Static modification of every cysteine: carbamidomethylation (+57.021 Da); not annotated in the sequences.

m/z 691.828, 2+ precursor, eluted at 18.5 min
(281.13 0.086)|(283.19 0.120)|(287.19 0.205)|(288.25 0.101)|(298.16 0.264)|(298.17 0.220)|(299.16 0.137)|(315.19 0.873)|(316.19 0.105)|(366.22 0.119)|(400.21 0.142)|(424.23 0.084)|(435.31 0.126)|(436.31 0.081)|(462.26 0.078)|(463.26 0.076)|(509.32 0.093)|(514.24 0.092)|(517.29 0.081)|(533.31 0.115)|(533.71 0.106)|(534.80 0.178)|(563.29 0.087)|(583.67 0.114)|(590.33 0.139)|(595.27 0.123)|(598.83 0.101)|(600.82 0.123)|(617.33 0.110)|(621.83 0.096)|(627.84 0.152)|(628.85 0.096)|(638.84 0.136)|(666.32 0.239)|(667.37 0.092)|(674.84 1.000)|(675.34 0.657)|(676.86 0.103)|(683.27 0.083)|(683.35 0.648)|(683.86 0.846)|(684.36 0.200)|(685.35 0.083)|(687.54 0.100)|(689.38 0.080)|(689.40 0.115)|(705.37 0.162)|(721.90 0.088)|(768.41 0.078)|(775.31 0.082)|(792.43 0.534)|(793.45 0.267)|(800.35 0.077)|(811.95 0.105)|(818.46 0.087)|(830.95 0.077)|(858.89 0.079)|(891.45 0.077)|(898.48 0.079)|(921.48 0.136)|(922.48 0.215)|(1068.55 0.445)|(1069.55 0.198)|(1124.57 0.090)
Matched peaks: 288.25 y2 | 435.31 y3 | 792.43 y6 | 921.48 y7 | 1068.55 y8 | 534.80 y8^2 | 598.83 y9^2 | 315.19 b2 | 462.26 b3 | 705.37 b5 | 298.16 b2-NH3 | 287.19 a2 | 563.29 a4 | 793.45 y6 13C | 1069.55 y8 13C
Candidate: WQFENENFIR, 0.99
Modified residues: none; Theoretical neutral mass: 1381.6415 Da; Share of listed intensity explained: 32%; Bond coverage: 7 of 9; Protein: Heat shock transcription factor (HSF1, P10961); Order taken from the database: E6-N7, I9-R10

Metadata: The biological material was derived from Saccharomyces cerevisiae. Vacuoles isolated from stationary-phase yeast cells; label-free LC-MS/MS acquired on Orbitrap Eclipse and timsTOF Pro for cross-validation. Sample details: strain: BY4741; material: isolated vacuoles; genotype: vps35 deletion; time: stationary phase. Digest: trypsin. Low-resolution MS/MS; allow 0.5 m/z on fragment masses.